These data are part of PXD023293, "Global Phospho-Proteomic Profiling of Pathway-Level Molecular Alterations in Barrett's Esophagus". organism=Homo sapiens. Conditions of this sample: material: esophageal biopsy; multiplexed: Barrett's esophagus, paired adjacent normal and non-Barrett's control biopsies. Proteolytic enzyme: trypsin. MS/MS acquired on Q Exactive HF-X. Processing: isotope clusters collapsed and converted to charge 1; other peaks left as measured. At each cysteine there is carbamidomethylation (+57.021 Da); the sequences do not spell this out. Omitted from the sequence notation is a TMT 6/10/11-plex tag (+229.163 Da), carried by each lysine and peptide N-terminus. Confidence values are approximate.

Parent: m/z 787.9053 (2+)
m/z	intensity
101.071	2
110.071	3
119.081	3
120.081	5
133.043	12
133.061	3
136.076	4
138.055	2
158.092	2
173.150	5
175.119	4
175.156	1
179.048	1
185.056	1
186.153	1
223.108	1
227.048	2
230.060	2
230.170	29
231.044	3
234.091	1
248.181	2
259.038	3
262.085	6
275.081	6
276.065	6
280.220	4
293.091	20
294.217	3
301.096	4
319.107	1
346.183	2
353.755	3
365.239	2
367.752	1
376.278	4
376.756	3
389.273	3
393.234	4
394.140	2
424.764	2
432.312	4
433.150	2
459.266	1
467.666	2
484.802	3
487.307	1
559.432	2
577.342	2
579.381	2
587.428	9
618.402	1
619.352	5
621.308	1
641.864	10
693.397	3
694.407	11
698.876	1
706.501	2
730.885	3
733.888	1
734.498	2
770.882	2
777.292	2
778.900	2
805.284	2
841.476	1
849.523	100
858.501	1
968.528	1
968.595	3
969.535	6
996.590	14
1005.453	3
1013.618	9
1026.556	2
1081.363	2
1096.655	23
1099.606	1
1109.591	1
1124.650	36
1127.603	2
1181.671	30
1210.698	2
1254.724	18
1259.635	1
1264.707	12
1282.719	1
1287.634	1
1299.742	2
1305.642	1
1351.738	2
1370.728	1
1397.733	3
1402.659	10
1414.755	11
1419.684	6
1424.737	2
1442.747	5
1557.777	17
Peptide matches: {"KFDFQGTCN": "high, 99%"}
Formula: C64[13C]8H109N15[15N]2O20S
Error: -0.3 ppm
Backbone bonds with an ion: 8 of 8
Protein: IgGFc-binding protein (FCGBP, Q9Y6R7)
Termini: one end was not made by the enzyme
What each peak is:
imm Q	101.07
imm F	120.08
imm C(cam)	133.04
y1	133.06
whole tag	230.17
int. TC-CO	234.09
int. TC	262.09
y2-H2O	275.08
y2-NH3	276.07
y2	293.09
int. GTC-H2O	301.10
int. GTC	319.11
y3	394.14
y4-H2O	433.15
a1	559.43
b1	587.43
b7^2	641.86
a2	706.50
b2	734.50
parent-H2O^2	778.90
b3	849.52
a4	968.60
b4	996.59
a5	1096.66
b5	1124.65
b6	1181.67
a7	1254.72
b7-H2O	1264.71
b7	1282.72
a8	1414.76
b8-H2O	1424.74
b8	1442.75